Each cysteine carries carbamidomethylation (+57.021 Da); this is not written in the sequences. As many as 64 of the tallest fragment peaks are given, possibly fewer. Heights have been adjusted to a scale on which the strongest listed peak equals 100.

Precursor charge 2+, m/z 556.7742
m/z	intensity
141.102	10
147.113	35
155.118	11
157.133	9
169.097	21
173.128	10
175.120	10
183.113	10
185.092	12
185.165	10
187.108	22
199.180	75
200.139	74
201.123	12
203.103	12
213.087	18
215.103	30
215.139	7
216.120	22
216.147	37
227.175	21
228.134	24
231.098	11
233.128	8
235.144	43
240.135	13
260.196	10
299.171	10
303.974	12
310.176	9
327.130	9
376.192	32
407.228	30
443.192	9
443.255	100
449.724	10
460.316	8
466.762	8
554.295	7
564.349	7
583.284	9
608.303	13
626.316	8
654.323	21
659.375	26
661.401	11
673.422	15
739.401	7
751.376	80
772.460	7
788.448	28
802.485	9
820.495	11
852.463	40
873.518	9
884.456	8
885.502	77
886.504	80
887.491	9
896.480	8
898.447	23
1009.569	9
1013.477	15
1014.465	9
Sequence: VDFPASWYK (very high)
Formula: C55H73N11O14
Monoisotopic mass: 1111.5338 Da
Precursor mass error: +0.0 ppm
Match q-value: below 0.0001
Organism: Bos taurus
Measured neutral mass: 1111.534 Da
Interpreted peaks: 751.376 -> y6+, 147.113 -> y1+, 376.192 -> y6++, 215.103 -> b2+, 898.447 -> y7+, 187.108 -> a2+, 654.323 -> y5+, 1013.477 -> y8+, 449.724 -> y7++, 310.176 -> y2+, 583.284 -> y4+

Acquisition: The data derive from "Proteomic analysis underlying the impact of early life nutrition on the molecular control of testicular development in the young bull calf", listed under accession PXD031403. This sample is of Bos taurus origin. Experimental condition: material: testes parenchyma. Peptides were produced with trypsin as the protease. Instrument: Q Exactive; fragmentation: HCD.